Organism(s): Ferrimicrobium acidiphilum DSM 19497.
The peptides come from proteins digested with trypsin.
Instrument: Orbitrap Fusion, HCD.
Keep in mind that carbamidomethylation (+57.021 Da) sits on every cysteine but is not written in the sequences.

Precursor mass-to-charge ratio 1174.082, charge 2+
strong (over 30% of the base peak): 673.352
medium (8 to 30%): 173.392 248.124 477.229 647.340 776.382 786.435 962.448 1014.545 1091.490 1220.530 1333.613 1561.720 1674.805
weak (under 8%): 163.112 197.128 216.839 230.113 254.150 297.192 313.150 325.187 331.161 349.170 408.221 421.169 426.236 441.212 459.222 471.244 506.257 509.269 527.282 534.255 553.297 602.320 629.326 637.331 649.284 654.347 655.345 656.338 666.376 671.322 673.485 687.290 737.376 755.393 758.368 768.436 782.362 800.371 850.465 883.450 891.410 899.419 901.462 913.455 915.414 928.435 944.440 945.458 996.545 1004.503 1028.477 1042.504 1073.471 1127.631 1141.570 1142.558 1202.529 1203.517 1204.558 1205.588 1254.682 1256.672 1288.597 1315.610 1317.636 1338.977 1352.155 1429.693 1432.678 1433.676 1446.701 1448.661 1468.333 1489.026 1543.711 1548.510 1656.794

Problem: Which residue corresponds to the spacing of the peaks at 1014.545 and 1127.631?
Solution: A residue mass of 113.084, that of leucine or isoleucine (L/I), matches the observed gap of 113.086.

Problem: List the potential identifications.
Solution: GAYELLEDAEEILDLPVGATTQ 0.99

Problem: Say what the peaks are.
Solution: y_2 at 248.124; y_3 at 349.170; y_5 at 477.229; y_7 at 673.352; y_8 at 786.435; y_9 at 901.462; y_10 at 1014.545; y_11 at 1127.631; y_12 at 1256.672; b_4 at 421.169; b_5 at 534.255; b_6 at 647.340; b_7 at 776.382; b_8 at 891.410; b_9 at 962.448; b_10 at 1091.490; b_11 at 1220.530; b_12 at 1333.613; b_13 at 1446.701; b_14 at 1561.720; b_15 at 1674.805; y_2-H2O at 230.113; y_3-H2O at 331.161; y_5-H2O at 459.222; y_7-H2O at 655.345; y_9-H2O at 883.450; y_10-H2O at 996.545; b_6-H2O at 629.326; b_7-H2O at 758.368; b_9-H2O at 944.440; b_10-H2O at 1073.471; b_11-H2O at 1202.529; b_12-H2O at 1315.610; b_14-H2O at 1543.711; b_15-H2O at 1656.794; a_5 at 506.257; internal-PV at 197.128; internal-PVG at 254.150; internal-PVGA at 325.187; internal-PVGAT at 426.236; internal-LLED at 471.244; internal-PVGATT at 527.282

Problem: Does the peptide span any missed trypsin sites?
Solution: Zero.